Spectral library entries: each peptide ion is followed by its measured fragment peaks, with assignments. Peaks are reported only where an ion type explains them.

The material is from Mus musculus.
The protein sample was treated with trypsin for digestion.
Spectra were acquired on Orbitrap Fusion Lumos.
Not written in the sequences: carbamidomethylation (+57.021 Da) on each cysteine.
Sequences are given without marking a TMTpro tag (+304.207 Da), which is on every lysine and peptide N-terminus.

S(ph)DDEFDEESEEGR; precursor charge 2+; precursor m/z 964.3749
120.081 [548] imm. F
158.092 [188] y1-NH3
175.119 [532] y1
232.140 [691] y2
305.215 [353] whole tag
361.183 [438] y3
490.226 [120] y4
577.259 [875] y5
688.294 [93] y6-H2O
706.302 [462] y6
817.334 [306] y7-H2O
835.344 [866] y7
950.372 [999] y8
1097.440 [945] y9
1208.472 [188] y10-H2O
1226.485 [410] y10
1341.509 [398] y11
Match probability: 99%

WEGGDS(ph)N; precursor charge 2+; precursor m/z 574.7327
202.082 [550] y2-H3PO4
230.077 [279] internal GGD
305.214 [727] whole tag
317.109 [937] y3-H3PO4
374.131 [142] y4-H3PO4
431.152 [195] y5-H3PO4
463.299 [515] a1
491.294 [999] b1
592.341 [226] a2
620.336 [895] b2
659.347 [107] b3-H2O
677.357 [697] b3
706.383 [215] a4
716.368 [233] b4-H2O
734.379 [764] b4
849.405 [148] b5
918.426 [122] b6-H3PO4
Match probability: 99%